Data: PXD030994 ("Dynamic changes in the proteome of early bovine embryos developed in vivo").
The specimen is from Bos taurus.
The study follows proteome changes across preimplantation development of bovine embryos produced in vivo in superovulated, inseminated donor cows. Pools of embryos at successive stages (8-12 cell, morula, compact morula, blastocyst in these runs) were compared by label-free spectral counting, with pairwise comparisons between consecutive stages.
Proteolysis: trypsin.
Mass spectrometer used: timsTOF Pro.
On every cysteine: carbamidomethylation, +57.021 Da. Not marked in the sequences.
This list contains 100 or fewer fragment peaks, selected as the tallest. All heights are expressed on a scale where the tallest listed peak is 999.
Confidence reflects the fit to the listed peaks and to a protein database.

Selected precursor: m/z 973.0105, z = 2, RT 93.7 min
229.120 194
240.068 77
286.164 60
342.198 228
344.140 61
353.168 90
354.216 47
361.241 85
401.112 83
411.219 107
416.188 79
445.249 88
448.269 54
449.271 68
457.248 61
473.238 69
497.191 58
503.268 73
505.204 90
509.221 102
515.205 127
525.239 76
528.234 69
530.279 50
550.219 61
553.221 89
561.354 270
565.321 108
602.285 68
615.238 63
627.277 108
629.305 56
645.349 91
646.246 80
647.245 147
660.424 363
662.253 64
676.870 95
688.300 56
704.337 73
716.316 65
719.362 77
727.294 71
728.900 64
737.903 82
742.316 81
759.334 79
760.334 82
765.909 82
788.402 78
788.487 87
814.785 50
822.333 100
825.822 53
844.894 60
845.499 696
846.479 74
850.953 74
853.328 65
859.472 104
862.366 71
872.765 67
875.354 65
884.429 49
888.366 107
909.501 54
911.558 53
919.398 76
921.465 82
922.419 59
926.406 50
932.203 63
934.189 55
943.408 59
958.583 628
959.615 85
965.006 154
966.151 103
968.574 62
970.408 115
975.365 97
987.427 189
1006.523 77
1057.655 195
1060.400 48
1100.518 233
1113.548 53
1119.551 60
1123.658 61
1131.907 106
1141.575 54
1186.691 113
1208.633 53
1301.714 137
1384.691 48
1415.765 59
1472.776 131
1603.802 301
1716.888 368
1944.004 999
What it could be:
- EVLMGNDEVIGQVLSTLK [almost certain]
Elemental formula: C84H145N21O29S | Monoisotopic mass: 1944.0238 Da | Error: -8.9 ppm | Share of listed intensity explained: 43% | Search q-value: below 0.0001 | Protein match: V-type proton ATPase subunit S1 (ATP6AP1, P40682) | Location: 191-208 | Measured neutral mass: 1944.006 Da
Fragment matches: b2 = 229.120, b3 = 342.198, int(DEV) = 344.140, y3 = 361.241, y4 = 448.269, b4 = 473.238, y5 = 561.354, b6-NH3 = 627.277, y6 = 660.424, b7 = 759.334, y7 = 788.487, y8 = 845.499, b8 = 888.366, y9 = 958.583, b9-NH3 = 970.408, b9 = 987.427, y10 = 1057.655, b10 = 1100.518, y11 = 1186.691, y12 = 1301.714, y13 = 1415.765, y14 = 1472.776, y15 = 1603.802, y16 = 1716.888